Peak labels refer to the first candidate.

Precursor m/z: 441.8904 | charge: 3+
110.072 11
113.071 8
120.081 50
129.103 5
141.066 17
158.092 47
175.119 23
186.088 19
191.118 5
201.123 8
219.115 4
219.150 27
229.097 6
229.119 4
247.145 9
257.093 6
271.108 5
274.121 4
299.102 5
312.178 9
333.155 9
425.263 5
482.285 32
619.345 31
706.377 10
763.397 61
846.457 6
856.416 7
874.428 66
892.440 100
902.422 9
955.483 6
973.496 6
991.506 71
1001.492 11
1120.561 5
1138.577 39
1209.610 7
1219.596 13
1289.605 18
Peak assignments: 110.072 = immonium H; 120.081 = immonium F; 158.092 = a2; 175.119 = y1; 186.088 = b2; 191.118 = internal AF-CO; 201.123 = internal VE-CO; 219.115 = internal AF; 219.150 = internal FV-CO; 229.119 = internal VE; 247.145 = internal FV; 312.178 = y2; 333.155 = b3; 425.263 = y3; 482.285 = y4; 619.345 = y5; 706.377 = y6; 763.397 = y7; 874.428 = y8-H2O; 892.440 = y8; 973.496 = y9-H2O; 991.506 = y9; 1120.561 = y10-H2O; 1138.577 = y10; 1209.610 = y11
Top candidate: NAFVEGSHGIHR
ID confidence: confident
Modifications: none
Molecular formula: C57H86N20O17
Monoisotopic mass: 1322.6480 Da
Mass error: +1.0 ppm
Matched intensity: 84%
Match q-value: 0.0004
Source protein: AP-2 complex subunit beta (AP2B1, P63010)
Location: 579-590
Protein's organism: Homo sapiens

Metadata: The sample was taken from Homo sapiens. Conditions of this sample: extract: MHC class I immunoprecipitated peptides. No protease was added before measurement. Spectra from orbitrap.